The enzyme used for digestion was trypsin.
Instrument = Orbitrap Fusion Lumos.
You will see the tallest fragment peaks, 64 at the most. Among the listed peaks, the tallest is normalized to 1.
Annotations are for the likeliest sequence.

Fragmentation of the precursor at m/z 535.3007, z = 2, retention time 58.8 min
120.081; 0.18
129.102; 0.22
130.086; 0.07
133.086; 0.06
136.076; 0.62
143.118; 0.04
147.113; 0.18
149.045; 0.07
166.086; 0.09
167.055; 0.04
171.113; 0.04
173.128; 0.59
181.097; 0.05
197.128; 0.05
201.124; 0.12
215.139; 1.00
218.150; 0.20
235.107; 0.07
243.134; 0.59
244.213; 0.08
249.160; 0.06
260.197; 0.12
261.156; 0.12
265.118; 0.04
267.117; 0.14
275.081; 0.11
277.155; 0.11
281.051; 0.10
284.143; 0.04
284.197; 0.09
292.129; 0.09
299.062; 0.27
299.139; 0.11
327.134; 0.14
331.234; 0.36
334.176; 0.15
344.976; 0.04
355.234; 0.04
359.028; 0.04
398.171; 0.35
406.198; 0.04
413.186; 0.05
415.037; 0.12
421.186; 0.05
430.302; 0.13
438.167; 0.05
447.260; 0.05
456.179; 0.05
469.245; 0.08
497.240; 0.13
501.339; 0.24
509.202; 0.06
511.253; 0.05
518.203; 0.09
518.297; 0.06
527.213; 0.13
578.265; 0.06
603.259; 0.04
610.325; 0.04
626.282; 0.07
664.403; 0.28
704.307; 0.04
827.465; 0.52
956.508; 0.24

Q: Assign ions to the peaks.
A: 129.10 is y1-18; 130.09 is y1-17; 136.08 is imm. Y; 143.12 is int(AV-28); 147.11 is y1; 171.11 is int(AV); 201.12 is y2-17; 215.14 is a2; 218.15 is y2; 235.11 is int(YA); 243.13 is b2; 284.20 is int(AVL); 299.14 is int(YY-28); 327.13 is int(YY); 331.23 is y3; 334.18 is int(YAV); 355.23 is int(AVLA); 398.17 is int(YYA); 406.20 is b3; 430.30 is y4; 438.17 is int(EYY-18); 447.26 is int(YAVL); 456.18 is int(EYY); 497.24 is int(YYAV); 501.34 is y5; 527.21 is int(EYYA); 664.40 is y6; 827.47 is y7; 956.51 is y8

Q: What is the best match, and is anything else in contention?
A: IEYYAVLAK
Certainty: high